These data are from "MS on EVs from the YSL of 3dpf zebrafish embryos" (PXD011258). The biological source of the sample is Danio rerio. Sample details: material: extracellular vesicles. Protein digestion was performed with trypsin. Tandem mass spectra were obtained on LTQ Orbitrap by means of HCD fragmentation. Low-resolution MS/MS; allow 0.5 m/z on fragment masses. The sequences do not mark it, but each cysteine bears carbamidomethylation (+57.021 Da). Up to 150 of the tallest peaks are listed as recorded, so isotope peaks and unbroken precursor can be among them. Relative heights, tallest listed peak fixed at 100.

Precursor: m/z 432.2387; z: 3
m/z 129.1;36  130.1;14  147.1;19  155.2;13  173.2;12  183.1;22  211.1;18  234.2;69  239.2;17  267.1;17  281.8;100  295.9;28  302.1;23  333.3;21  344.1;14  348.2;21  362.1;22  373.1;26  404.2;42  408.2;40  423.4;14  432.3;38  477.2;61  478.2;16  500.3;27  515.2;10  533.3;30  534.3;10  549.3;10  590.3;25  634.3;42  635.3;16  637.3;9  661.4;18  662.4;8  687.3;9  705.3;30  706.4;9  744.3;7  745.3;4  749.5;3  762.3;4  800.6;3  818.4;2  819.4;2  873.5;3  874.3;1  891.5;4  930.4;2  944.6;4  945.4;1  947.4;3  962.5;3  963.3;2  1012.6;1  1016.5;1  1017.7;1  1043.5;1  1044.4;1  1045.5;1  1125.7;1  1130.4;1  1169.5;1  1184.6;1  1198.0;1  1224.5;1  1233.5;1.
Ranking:
1. PIHEIATEAVSK	very strong, 99%
Modified residues: none
Mass error: +1.1 ppm
Matched intensity: 63%
Cleavages seen: 10 of 11
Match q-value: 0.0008
Protein: Vitellogenin 4 precursor (vtg4, A0A8M1NAN4)
Protein positions: 460-471
Neutral mass: 1293.694 Da
Residues whose order the peaks leave open: P1-I2
Fragment assignments:
234.2	y2
477.2	b4
634.3	y6
404.2	y4
129.1	y1-H2O
533.3	y5
705.3	y7
295.9	b5++
590.3	b5
183.1	a2
348.2	b3
333.3	y3
147.1	y1
211.1	b2
661.4	b6
267.1	y5++
239.2	b4++
478.2	b4 isotope
635.3	y6 isotope
534.3	y5 isotope
515.2	y5-H2O
706.4	y7 isotope
687.3	y7-H2O
662.4	b6 isotope
744.3	b7-H2O
745.3	b7-H2O isotope
762.3	b7
891.5	b8
944.6	b9-H2O
947.4	y9
962.5	b9
873.5	b8-H2O
800.6	y8-H2O
818.4	y8
963.3	b9 isotope
945.4	b9-H2O isotope
874.3	b8-H2O isotope